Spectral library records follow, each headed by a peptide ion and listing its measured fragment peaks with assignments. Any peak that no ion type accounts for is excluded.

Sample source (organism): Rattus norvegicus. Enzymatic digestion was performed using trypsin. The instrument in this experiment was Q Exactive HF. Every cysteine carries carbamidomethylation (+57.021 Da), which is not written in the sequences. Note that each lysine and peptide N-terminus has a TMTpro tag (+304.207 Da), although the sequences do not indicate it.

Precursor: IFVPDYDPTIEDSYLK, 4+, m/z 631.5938
[120.081, 109] imm F
[136.076, 640] imm Y
[171.113, 52] internal PT-CO
[181.097, 90] internal PT-H2O
[185.092, 56] internal PD-CO
[199.108, 65] internal PT
[213.087, 181] internal PD
[305.215, 80] intact tag
[376.151, 53] internal PDY
[390.304, 94] a1
[418.299, 438] b1
[441.235, 49] internal PTIE
[451.320, 999] y1
[491.178, 354] internal PDYD
[537.373, 71] a2
[556.262, 86] internal PTIED
[564.404, 619] y2
[565.367, 896] b2
[636.442, 113] a3
[664.436, 813] b3
[689.279, 92] internal PDYDPT
[727.468, 120] y3
[814.500, 95] y4
[876.516, 151] b5
[929.527, 86] y5
[1039.577, 61] b6
[1058.570, 99] y6
[1154.607, 262] b7
[1369.755, 54] y9
Confidence: 99%

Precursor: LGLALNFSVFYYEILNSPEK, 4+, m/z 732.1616
[120.081, 675] imm F
[136.076, 259] imm Y
[228.135, 121] internal LN
[293.114, 128] internal YE
[305.215, 112] intact tag
[418.299, 223] b1
[451.320, 562] y1
[580.363, 215] y2
[588.405, 364] b3
[659.442, 999] b4
[677.416, 979] y3
[764.448, 286] y4
[772.526, 427] b5
[861.466, 106] y5-NH3
[878.491, 235] y5
[886.569, 405] b6
[991.582, 200] y6
[1033.638, 267] b7
[1102.659, 354] b8-H2O
[1201.726, 211] b9-H2O
Confidence: 99%